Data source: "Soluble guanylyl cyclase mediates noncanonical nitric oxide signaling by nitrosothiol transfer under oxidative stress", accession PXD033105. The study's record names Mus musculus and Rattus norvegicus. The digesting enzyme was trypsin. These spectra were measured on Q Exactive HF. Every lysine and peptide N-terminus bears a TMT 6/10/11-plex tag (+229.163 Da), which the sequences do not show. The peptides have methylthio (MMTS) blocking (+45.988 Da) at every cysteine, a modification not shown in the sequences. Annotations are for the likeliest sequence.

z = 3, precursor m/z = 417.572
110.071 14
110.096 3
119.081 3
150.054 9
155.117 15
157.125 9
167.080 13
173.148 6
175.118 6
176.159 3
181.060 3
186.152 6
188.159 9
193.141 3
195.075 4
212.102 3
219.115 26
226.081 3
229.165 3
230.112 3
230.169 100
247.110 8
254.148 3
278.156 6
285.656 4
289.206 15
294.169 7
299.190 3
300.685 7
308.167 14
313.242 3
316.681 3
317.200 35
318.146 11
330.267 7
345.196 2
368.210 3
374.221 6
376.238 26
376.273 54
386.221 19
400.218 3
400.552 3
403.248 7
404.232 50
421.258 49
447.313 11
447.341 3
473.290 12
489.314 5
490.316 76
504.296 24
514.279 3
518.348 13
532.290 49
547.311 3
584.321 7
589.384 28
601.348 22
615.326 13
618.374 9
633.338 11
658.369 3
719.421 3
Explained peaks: 376.273 = y1, 490.316 = y2, 618.374 = y3, 719.421 = y4, 317.200 = b1, 404.232 = b2, 532.290 = b3, 633.338 = b4, 473.290 = y2-NH3, 601.348 = y3-NH3, 386.221 = b2-H2O, 514.279 = b3-H2O, 615.326 = b4-H2O, 289.206 = a1, 376.238 = a2, 504.296 = a3, 212.102 = int QT-H2O, 230.112 = int QT, 230.169 = cleaved tag
Suggested sequence: SSQTQNK
Posterior probability: 0.99
Chemical formula: C46[13C]8H93N13[15N]2O18
Intensity explained: 60%
Bonds covered: 6 of 6
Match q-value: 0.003
Measured neutral mass: 1249.694 Da
Order not fixed by the main ion series: none